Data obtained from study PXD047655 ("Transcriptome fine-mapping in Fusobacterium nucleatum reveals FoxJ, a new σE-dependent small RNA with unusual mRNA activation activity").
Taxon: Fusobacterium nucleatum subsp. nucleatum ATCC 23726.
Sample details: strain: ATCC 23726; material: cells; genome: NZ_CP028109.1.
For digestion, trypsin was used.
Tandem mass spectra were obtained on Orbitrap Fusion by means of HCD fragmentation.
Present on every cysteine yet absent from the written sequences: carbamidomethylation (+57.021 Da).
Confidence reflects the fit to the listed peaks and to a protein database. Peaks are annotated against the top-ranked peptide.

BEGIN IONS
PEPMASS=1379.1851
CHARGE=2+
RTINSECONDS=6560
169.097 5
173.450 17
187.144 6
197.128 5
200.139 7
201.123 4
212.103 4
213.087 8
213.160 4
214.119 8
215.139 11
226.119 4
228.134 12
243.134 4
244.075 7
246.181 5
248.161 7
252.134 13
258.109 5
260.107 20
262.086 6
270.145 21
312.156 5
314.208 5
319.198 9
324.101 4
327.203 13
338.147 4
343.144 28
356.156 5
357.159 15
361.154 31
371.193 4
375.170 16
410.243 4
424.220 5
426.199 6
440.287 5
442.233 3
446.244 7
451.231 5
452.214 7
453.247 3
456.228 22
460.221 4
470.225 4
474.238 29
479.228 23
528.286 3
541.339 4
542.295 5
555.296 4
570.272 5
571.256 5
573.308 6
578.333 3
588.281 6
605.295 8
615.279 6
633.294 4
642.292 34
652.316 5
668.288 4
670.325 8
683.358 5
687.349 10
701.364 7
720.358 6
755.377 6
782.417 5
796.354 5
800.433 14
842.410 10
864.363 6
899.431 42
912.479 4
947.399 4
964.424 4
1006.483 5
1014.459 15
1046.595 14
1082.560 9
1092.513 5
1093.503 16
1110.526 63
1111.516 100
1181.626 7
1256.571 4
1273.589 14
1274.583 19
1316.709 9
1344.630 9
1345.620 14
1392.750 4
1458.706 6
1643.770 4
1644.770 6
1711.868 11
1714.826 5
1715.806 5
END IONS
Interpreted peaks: 248.161 = y2, 319.198 = y3, 479.228 = y4, 642.292 = y5, 755.377 = y6, 842.410 = y7, 899.431 = y8, 1110.526 = y10, 1273.589 = y11, 1344.630 = y12, 1643.770 = y15, 1714.826 = y16, 260.107 = b2, 361.154 = b3, 474.238 = b4, 573.308 = b5, 687.349 = b6, 800.433 = b7, 1092.513 = y10-H2O, 1093.503 = y10-NH3, 1256.571 = y11-NH3, 720.358 = y13-H2O²⁺, 343.144 = b3-H2O, 456.228 = b4-H2O, 555.296 = b5-H2O, 670.325 = b6-NH3, 782.417 = b7-H2O, 446.244 = a4, 187.144 = int TI-CO, 197.128 = int TI-H2O, 200.139 = int NI-CO, 201.123 = int SI, 212.103 = int PN, 213.160 = int IV, 214.119 = int VN, 215.139 = int TI, 228.134 = int NI, 243.134 = int EI, 244.075 = int CT-H2O, 258.109 = int AGE, 262.086 = int CT, 314.208 = int TIV, 324.101 = int YC, 327.203 = int IVN, 356.156 = int PNGS, 357.159 = int CTI-H2O, 371.193 = int AGEI, 375.170 = int CTI, 440.287 = int IVNI, 1274.583 = y11 M+1, 1644.770 = y15 M+1
Peptide matches:
1. VCTIVNIGSVAGEIAYPNGSIYCATK - very strong, 99%
Calculated mass: 2756.3513 Da; Share of listed intensity explained: 60%; Bonds covered: 18 of 25; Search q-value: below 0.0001; From protein: Oxidoreductase, short chain dehydrogenase/reductase family protein (sdh2, D5RB91); Position in protein: 139-164; Residues the ladder does not order: V1-C2, G8-V10, G12-I14, P17-N18, T25-K26